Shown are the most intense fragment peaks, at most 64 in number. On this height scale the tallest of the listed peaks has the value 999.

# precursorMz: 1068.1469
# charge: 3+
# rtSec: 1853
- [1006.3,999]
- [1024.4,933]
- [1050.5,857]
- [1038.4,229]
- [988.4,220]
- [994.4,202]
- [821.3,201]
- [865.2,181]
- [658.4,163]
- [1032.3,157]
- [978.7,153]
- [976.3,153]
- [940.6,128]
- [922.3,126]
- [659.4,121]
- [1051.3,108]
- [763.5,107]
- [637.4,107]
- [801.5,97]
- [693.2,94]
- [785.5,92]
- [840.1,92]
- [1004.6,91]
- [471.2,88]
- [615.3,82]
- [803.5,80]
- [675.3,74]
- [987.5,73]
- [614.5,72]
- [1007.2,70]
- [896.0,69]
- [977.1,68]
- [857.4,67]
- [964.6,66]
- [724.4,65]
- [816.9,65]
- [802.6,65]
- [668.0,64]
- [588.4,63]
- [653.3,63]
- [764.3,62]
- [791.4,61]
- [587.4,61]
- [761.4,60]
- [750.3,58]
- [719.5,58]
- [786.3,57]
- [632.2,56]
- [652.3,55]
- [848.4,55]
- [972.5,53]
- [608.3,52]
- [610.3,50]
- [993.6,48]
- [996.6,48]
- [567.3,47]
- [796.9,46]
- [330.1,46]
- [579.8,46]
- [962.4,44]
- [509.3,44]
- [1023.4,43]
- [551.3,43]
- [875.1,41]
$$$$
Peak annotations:
y5: 587.4
b3: 330.1
b19++: 1006.3
y8-NH3: 785.5
b9-H2O: 987.5
b9-NH3: 988.4
y6 or b6: 658.4
Suggested sequence: ESLNDVM[+15.9949]AELGMTEGFDVGLEM[+15.9949]SGAPPAFR
Match confidence: less likely
Alternatives: ESLNDVM[+15.9949]AELGM[+15.9949]TEGFDVGLEMSGAPPAFR (less likely); ESLNDVMAELGM[+15.9949]TEGFDVGLEM[+15.9949]SGAPPAFR (less likely)
The fragments leave the site open.
Neutral mass: 3201.419 Da

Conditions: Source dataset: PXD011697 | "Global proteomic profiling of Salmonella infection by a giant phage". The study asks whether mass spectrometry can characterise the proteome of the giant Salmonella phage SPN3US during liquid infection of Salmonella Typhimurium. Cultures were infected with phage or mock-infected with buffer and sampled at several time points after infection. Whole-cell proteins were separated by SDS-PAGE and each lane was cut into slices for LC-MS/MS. Experimental condition: organism: Salmonella enterica serovar Typhimurium; material: cells; medium: M9CA medium with glucose. Digestion protease: trypsin. The instrument used was Orbitrap Fusion Lumos. The fragment scans are low resolution (about ±0.5 m/z).